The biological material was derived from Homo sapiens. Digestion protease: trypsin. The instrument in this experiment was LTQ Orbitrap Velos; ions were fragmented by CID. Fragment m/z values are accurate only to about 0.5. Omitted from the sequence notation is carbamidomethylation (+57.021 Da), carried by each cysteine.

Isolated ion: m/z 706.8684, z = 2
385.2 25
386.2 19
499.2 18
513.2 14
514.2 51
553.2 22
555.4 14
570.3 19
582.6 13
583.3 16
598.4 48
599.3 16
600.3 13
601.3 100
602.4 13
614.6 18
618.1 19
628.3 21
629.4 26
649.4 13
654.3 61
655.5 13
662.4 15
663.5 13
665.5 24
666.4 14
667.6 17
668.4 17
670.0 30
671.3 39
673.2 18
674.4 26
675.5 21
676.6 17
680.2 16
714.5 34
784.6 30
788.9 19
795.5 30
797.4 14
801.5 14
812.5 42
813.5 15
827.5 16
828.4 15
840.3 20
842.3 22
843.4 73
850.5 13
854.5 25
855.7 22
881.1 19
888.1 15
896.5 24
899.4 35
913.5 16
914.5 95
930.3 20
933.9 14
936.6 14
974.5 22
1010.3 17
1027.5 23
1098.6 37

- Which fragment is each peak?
  y3 385.2
b5 499.2
y4 514.2
b6 570.3
y5-H2O 583.3
y5 601.3
y5 iso1 602.4
y6 714.5
b8 812.5
b8 iso1 813.5
y7 843.4
b9 899.4
y8 914.5
y9 1027.5
y10 1098.6

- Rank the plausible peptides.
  {"NAEALAELSESLR(+10)": "firm, 99%"}

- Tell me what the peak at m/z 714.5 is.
  The ion observed at m/z 714.5 is y6. It represents the last 6 residues (LSESLR), charge 1+.